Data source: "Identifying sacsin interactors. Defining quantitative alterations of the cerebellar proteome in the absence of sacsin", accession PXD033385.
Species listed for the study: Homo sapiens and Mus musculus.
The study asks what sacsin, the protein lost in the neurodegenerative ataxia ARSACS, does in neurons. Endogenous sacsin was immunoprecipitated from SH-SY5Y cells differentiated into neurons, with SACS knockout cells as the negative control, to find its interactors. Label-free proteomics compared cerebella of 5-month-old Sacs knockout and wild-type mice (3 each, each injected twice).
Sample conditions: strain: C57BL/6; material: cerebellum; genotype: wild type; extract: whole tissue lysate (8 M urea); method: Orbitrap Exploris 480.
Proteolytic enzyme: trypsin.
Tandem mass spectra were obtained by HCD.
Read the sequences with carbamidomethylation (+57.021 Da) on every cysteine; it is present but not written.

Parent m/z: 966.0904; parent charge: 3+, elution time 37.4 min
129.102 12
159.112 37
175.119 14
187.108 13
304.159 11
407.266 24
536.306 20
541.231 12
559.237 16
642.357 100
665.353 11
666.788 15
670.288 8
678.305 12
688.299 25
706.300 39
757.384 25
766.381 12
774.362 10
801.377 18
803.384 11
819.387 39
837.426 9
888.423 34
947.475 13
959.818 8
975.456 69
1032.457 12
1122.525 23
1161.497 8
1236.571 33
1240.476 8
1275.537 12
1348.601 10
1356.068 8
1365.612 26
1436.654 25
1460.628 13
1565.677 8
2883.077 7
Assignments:
159.112  a2+
175.119  y1+
187.108  b2+
304.159  y2+
642.357  y5+
666.788  b13++
757.384  y6+
803.384  b8+
888.423  y7+
975.456  y8+
1032.457  b10+
1122.525  y9+
1161.497  b11+
1236.571  y10+
1275.537  b12+
1348.601  y11-NH3+
1365.612  y11+
1436.654  y12+
1460.628  b14+
Proposed peptides: {"SVGSNKTENDENGQAENFSMDPQLER": "very strong, 99%"}
Mods: none
Molecular formula: C116H182N36O49S
Calculated monoisotopic mass: 2895.2577 Da
Error: -2.9 ppm
Intensity explained: 60%
Cleavages seen: 16 of 25
Protein match: Dynamin-3 (Dnm3, Q8BZ98)
Measured neutral mass: 2895.249 Da
Order taken from the database: S1-V2, G3-E8, N9-D10, P22-L24